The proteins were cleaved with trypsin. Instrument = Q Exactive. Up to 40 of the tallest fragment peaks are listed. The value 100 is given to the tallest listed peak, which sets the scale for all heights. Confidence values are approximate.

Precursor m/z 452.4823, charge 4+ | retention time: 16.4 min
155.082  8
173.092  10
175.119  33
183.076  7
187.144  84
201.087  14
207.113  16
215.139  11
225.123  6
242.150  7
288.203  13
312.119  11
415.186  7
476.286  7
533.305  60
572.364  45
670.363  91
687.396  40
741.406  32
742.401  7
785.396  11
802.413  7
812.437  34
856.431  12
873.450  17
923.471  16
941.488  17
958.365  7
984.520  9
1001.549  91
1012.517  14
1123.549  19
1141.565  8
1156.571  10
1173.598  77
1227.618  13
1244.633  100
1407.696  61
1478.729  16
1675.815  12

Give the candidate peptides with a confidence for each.
1. LQSAYAGDKADDIQRR [very strong]

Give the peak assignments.
  175.119 y1
  572.364 y4
  687.396 y5
  802.413 y6
  873.450 y7
  1001.549 y8
  1173.598 y10
  1244.633 y11
  1407.696 y12
  1478.729 y13
  242.150 b2
  670.363 y5-NH3
  785.396 y6-NH3
  856.431 y7-NH3
  984.520 y8-NH3
  1156.571 y10-NH3
  1227.618 y11-NH3
  1675.815 y15-H2O
  225.123 b2-NH3
Probable co-eluting peptide: TIEAEAAHGTVTR, charge 3, m/z 452.57; its peaks: b2 215.139, y4 476.286, y5 533.305, y8 812.437, y10 1012.517, y11 1141.565